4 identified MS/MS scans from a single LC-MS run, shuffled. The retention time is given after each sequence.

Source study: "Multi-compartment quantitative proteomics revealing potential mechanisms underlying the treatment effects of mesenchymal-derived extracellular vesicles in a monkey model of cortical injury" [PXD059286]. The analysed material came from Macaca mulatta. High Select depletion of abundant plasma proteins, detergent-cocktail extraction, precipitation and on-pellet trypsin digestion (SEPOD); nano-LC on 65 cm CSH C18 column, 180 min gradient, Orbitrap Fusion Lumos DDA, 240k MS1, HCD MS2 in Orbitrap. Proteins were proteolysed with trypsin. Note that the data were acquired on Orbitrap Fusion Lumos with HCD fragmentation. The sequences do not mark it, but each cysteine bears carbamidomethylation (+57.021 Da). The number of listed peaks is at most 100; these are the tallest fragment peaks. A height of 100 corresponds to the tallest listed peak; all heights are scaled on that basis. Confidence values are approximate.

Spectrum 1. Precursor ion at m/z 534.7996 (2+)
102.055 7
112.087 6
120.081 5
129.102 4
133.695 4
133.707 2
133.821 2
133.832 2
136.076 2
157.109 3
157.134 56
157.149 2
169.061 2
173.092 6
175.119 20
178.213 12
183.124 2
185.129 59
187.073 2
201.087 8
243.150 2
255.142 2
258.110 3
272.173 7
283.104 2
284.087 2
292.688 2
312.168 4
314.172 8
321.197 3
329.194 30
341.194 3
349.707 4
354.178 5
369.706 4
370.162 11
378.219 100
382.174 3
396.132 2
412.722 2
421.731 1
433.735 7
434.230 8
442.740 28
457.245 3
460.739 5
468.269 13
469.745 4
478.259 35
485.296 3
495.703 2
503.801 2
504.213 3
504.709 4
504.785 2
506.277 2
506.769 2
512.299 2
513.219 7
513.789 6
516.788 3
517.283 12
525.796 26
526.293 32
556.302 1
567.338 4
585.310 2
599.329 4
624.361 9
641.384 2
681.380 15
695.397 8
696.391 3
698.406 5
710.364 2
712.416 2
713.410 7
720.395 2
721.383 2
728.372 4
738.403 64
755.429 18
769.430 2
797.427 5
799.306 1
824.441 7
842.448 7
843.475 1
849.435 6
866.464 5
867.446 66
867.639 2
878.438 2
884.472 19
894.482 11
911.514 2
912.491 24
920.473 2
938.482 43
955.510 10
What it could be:
  LAEGGGVRGPR (99%)
Marked peaks: [(175.119, "y1"), (272.173, "y2"), (329.194, "y3"), (485.296, "y4"), (292.688, "y5++"), (641.384, "y6"), (321.197, "y6++"), (698.406, "y7"), (349.707, "y7++"), (755.429, "y8"), (378.219, "y8++"), (884.472, "y9"), (442.740, "y9++"), (955.510, "y10"), (478.259, "y10++"), (185.129, "b2"), (314.172, "b3"), (797.427, "b9"), (894.482, "b10"), (157.109, "y1-H2O"), (312.168, "y3-NH3"), (468.269, "y4-NH3"), (567.338, "y5-NH3"), (624.361, "y6-NH3"), (681.380, "y7-NH3"), (341.194, "y7-NH3++"), (738.403, "y8-NH3"), (369.706, "y8-NH3++"), (866.464, "y9-H2O"), (867.446, "y9-NH3"), (433.735, "y9-H2O++"), (434.230, "y9-NH3++"), (938.482, "y10-NH3"), (469.745, "y10-NH3++"), (157.134, "a2"), (769.430, "a9"), (525.796, "parent-H2O++"), (526.293, "parent-NH3++"), (169.061, "int(EG-H2O)"), (173.092, "int(AE-CO)"), (187.073, "int(EG)"), (201.087, "int(AE)"), (258.110, "int(AEG)"), (102.055, "immonium E"), (112.087, "immonium R-NH3")]
Recorded at 54.6 min

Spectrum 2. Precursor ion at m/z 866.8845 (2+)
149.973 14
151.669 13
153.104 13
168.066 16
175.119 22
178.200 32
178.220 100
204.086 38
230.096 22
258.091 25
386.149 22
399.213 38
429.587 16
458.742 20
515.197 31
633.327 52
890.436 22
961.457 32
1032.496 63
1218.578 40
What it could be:
  PCQEWAAQEPHSHR (99%)
Marked peaks: [(175.119, "y1"), (399.213, "y3"), (633.327, "y5"), (890.436, "y7"), (961.457, "y8"), (1032.496, "y9"), (1218.578, "y10"), (258.091, "b2"), (386.149, "b3"), (515.197, "b4"), (230.096, "a2")]
Recorded at 31.9 min

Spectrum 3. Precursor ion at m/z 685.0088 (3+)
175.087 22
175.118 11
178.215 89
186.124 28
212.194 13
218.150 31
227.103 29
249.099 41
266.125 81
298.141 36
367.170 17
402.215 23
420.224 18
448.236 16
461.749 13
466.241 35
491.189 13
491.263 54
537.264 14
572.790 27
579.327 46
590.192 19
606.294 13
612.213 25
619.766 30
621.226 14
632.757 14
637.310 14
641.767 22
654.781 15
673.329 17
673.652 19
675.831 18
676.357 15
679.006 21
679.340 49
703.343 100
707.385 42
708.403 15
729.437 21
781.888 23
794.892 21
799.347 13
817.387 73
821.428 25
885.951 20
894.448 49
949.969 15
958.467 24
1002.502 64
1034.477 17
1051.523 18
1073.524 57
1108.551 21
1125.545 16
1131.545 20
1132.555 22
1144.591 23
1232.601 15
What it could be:
  HQTVLQNTEGKNPDAW[Oxidation]AK (90%)
Marked peaks: [(218.150, "y2"), (420.224, "y3"), (491.263, "y4"), (606.294, "y5"), (703.343, "y6"), (817.387, "y7"), (1002.502, "y9"), (1131.545, "y10"), (1232.601, "y11"), (894.448, "y16++"), (958.467, "y17++"), (266.125, "b2"), (367.170, "b3"), (466.241, "b4"), (579.327, "b5"), (707.385, "b6"), (821.428, "b7"), (461.749, "b8++"), (1051.523, "b9"), (1108.551, "b10"), (781.888, "b14++"), (885.951, "y16-NH3++"), (949.969, "y17-NH3++"), (249.099, "b2-NH3"), (175.087, "b3-H2O++"), (448.236, "b4-H2O"), (402.215, "b7-H2O++"), (1034.477, "b9-NH3"), (679.006, "parent-H2O+++"), (679.340, "parent-NH3+++"), (186.124, "int(GK)"), (1132.555, "y10 isotope")]
Recorded at 28.1 min

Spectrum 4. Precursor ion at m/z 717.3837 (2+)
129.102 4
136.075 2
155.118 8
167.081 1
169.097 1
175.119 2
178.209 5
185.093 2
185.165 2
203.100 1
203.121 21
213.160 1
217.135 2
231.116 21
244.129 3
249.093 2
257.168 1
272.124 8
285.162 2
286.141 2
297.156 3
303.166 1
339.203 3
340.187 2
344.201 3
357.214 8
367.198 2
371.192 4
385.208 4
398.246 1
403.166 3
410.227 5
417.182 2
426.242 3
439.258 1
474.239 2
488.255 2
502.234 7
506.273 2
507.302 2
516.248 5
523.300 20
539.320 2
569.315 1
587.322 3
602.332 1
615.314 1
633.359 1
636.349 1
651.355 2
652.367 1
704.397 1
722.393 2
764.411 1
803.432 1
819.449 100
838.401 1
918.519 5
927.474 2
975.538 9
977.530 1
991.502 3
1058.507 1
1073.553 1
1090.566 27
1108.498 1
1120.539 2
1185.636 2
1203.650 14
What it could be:
  VMLN[Deamidated]GVPAQPPGPR (99%)
Marked peaks: [(175.119, "y1"), (426.242, "y4"), (523.300, "y5"), (651.355, "y6"), (722.393, "y7"), (819.449, "y8"), (410.227, "y8++"), (918.519, "y9"), (975.538, "y10"), (1090.566, "y11"), (1203.650, "y12"), (602.332, "y12++"), (231.116, "b2"), (344.201, "b3"), (516.248, "b5"), (615.314, "b6"), (506.273, "y5-NH3"), (203.121, "a2"), (488.255, "a5"), (587.322, "a6"), (169.097, "int(PA)"), (272.124, "int(N[Deamidated]GV)"), (286.141, "int(LN[Deamidated]G)"), (297.156, "int(PAQ)"), (385.208, "int(LN[Deamidated]GV)"), (417.182, "int(MLN[Deamidated]G)")]
Recorded at 65.9 min